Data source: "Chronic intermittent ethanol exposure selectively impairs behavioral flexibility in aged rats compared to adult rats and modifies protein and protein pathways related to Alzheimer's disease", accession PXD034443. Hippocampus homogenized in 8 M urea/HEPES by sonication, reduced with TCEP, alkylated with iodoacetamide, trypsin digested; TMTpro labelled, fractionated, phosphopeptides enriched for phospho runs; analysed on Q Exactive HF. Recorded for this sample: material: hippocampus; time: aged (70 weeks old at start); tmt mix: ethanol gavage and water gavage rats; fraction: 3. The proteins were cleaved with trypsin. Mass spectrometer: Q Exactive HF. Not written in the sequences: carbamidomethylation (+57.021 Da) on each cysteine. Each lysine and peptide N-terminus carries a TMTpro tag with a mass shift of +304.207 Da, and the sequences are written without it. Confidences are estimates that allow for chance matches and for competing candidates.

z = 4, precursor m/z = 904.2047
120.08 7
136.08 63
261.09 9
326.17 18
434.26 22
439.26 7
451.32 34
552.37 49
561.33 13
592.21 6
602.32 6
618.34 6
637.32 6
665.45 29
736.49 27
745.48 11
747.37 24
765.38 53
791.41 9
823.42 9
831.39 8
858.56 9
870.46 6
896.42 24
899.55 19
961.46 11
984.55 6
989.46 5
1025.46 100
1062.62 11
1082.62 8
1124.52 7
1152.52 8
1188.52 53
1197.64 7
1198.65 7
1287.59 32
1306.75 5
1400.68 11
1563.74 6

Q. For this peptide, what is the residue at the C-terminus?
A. K = lysine.

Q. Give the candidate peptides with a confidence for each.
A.
  EPSM(+15.99)MEYVLYPLDLYNDSAYYALTK	near certain

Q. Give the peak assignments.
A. immonium Y at 136.08, int ME at 261.09, int PLD at 326.17, b1 at 434.26, int PLDL at 439.26, y1 at 451.32, y2 at 552.37, int PSM(+15.99)ME at 592.21, int PLDLY at 602.32, b3 at 618.34, y3 at 665.45, y4 at 736.49, b4-H2O at 747.37, b4 at 765.38, b5 at 896.42, y5 at 899.55, b6-CH4SO at 961.46, b6 at 1025.46, y6 at 1062.62, b7-CH4SO at 1124.52, b7 at 1188.52, b8 at 1287.59, b9 at 1400.68, b10 at 1563.74

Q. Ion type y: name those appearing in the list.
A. y1, y2, y3, y4, y5 and y6.

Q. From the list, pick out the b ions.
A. b1, b3, b4, b5, b6, b7, b8, b9 and b10.

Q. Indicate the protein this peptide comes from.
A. Cytoplasmic FMR1-interacting protein (Cyfip2, A0A0G2JT63), residues 681 to 705.

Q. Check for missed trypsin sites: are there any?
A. It has none.